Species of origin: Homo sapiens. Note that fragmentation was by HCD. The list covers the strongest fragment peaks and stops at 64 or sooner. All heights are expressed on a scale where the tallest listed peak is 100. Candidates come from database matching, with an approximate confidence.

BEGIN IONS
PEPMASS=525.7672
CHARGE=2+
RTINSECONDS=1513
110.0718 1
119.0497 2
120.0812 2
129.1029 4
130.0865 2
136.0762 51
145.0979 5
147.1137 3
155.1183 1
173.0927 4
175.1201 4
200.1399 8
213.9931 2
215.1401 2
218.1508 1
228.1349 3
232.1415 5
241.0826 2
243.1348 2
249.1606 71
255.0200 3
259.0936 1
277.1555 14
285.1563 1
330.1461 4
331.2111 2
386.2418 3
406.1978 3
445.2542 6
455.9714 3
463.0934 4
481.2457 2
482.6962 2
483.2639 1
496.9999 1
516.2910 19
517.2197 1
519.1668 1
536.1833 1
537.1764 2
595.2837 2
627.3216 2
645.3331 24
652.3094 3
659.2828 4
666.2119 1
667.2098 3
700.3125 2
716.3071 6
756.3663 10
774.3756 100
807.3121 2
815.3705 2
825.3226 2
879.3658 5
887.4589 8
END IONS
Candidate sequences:
  YIEEANVGR: 99%
Formula: C45H71N13O16; Error: +5.4 ppm; Explained intensity: 77%; From protein: DDB1- and CUL4-associated factor 10 (DCAF10, Q5QP82); Position in protein: 464-472; Organism: Homo sapiens; Precursor neutral mass: 1049.520 Da; Order not fixed by the main ion series: none
Assigned peaks:
136.08,immonium Y
175.12,y1
215.14,int IE-CO
232.14,y2
241.08,int EE-H2O
243.13,int IE
249.16,a2
259.09,int EE
277.16,b2
285.16,int ANV
331.21,y3
406.20,b3
445.25,y4
516.29,y5
627.32,y6-H2O
645.33,y6
756.37,y7-H2O
774.38,y7
887.46,y8